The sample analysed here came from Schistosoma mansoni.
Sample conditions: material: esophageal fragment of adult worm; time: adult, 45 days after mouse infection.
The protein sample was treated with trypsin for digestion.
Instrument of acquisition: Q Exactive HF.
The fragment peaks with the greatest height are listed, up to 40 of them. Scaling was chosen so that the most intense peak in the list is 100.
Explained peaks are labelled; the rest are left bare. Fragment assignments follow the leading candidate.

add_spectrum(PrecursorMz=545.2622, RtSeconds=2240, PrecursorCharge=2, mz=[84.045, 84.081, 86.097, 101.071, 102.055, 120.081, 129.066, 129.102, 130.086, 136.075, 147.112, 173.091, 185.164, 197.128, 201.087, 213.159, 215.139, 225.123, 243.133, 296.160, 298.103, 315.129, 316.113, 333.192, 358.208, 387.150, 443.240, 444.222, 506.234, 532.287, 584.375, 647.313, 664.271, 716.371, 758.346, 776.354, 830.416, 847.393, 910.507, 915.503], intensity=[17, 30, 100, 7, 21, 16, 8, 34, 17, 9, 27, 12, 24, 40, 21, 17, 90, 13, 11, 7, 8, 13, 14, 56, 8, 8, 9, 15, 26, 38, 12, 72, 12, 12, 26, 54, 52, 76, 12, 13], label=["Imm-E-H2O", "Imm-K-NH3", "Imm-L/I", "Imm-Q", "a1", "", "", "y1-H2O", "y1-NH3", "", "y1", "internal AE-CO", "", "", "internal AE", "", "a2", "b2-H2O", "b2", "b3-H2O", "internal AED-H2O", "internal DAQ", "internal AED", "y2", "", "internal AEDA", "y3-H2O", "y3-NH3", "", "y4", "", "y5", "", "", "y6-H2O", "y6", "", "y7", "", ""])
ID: ELAEDAQWK, probability 0.99
Modifications: none
Chemical formula: C48H72N12O17
Backbone bonds with an ion: 6 of 8
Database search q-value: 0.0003